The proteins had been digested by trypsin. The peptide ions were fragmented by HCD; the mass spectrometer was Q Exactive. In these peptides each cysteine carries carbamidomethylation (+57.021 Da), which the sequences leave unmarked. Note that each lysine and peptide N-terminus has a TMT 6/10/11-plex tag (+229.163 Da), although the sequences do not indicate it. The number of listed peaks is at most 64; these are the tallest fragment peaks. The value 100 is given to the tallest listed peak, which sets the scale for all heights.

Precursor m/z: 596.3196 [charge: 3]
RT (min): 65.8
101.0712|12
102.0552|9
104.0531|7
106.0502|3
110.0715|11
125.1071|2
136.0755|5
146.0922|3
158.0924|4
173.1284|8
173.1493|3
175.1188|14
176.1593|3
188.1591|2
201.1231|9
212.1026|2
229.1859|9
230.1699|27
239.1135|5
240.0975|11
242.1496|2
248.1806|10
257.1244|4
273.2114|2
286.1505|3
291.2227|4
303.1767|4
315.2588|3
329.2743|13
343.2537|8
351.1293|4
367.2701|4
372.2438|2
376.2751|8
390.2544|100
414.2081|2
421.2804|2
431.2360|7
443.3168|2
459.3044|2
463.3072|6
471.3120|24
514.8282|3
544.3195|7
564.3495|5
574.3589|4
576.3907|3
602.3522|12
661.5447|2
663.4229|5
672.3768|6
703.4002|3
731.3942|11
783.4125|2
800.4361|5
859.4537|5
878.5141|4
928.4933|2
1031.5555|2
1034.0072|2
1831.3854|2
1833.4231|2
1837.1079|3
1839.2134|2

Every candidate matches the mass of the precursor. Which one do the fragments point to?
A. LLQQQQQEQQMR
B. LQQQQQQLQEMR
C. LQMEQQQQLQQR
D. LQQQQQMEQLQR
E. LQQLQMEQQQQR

Answer: C
Ion matches (b and y): 2 for A, 3 for B, 12 for C, 5 for D and 5 for E.

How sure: almost certain, 99%
Peaks accounted for:
- 101.0712: Imm-Q
- 102.0552: Imm-E
- 104.0531: Imm-M
- 158.0924: y1-NH3+
- 175.1188: y1+
- 230.1699: whole tag
- 286.1505: y2-NH3+
- 303.1767: y2+
- 315.2588: a1+
- 343.2537: b1+
- 414.2081: y3-NH3+
- 431.2360: y3+
- 443.3168: a2+
- 471.3120: b2+
- 544.3195: y4+
- 574.3589: a3+
- 602.3522: b3+
- 672.3768: y5+
- 703.4002: a4+
- 731.3942: b4+
- 783.4125: y6-NH3+
- 800.4361: y6+
- 859.4537: b5+
- 928.4933: y7+